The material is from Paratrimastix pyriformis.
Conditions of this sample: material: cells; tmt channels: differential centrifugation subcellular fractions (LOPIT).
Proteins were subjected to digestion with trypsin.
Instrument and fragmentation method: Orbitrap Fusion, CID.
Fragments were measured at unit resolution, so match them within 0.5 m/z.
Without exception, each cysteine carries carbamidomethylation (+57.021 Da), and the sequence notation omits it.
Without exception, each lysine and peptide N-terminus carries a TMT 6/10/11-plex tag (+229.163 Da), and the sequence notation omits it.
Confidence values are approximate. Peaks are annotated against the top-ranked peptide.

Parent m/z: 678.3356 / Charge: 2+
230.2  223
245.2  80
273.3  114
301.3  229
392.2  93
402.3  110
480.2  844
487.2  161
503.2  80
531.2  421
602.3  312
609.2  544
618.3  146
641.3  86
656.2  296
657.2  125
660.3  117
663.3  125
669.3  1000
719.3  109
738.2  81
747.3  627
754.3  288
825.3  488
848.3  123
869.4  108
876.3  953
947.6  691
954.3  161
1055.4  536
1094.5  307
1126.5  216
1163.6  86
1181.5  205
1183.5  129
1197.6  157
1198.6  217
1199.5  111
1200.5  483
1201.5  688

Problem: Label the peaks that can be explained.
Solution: y4 480.2, y5 +E 609.2, y6 +E 738.2, y7 +S 825.3, y8 +E 954.3, y9 +T 1055.4, b1 +A 301.3, b2 +T 402.3, b3 +E 531.2, b4 +S 618.3, b5 +E 747.3, b6 +E 876.3, b8 +AF 1094.5, b9 +S 1181.5, y2-NH3 245.2, y3-NH3 392.2, a1 273.3, a3 503.2, a5 719.3, a6 848.3, prec-H2O++ 669.3

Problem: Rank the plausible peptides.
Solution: ATESEEAFSR
Probability: 0.99
Other contenders: none

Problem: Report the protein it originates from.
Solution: UPF0769 protein C21orf59 (PAPYR_7799, A0ABQ8UFH2), residues 5 to 14.

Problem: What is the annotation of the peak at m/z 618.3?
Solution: The signal at m/z 618.3 corresponds to b4, namely the first 4 residues (ATES), charge 1+.

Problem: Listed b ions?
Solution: b1, b2, b3, b4, b5, b6, b8 and b9.

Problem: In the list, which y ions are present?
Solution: y4, y5, y6, y7, y8 and y9.